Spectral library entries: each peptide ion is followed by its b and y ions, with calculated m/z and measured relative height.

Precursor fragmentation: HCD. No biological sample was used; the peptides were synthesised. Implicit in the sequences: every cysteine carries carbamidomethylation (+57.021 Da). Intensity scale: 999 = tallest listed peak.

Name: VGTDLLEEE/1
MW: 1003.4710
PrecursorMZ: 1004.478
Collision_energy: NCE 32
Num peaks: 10
148.060 160 y1
157.097 140 b2
258.145 110 b3
277.103 180 y2
373.172 999 b4
406.146 100 y3
486.256 829 b5
519.230 70 y4
599.340 330 b6
728.383 170 b7

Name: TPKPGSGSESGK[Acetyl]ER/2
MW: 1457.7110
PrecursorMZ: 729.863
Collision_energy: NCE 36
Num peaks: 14
175.119 30 y1
199.108 100 b2
327.203 130 b3
566.765 150 y11^2+
618.321 60 y5
630.813 180 y12^2+
679.339 30 y13^2+
747.363 10 y6
834.395 30 y7
891.417 60 y8
978.449 60 y9
1035.470 140 y10
1132.523 999 y11
1260.618 70 y12

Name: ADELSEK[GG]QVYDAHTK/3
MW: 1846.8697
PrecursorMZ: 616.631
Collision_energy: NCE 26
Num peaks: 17
147.113 170 y1
187.071 579 b2
316.114 430 b3
429.198 120 b4
456.257 170 y4
508.238 130 b8^2+
571.283 260 y5
602.309 160 y9^2+
666.831 190 y10^2+
710.347 999 y11^2+
734.347 889 y6
766.889 519 y12^2+
831.410 519 y13^2+
833.415 330 y7
888.924 300 y14^2+
961.474 160 y8
1015.469 230 b8

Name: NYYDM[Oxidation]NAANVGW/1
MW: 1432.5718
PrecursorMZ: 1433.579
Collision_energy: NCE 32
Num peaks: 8
278.114 460 b2
441.177 569 b3
556.204 410 b4
703.239 559 b5
817.282 320 b6
888.319 999 b7
959.356 350 b8
1172.468 400 b10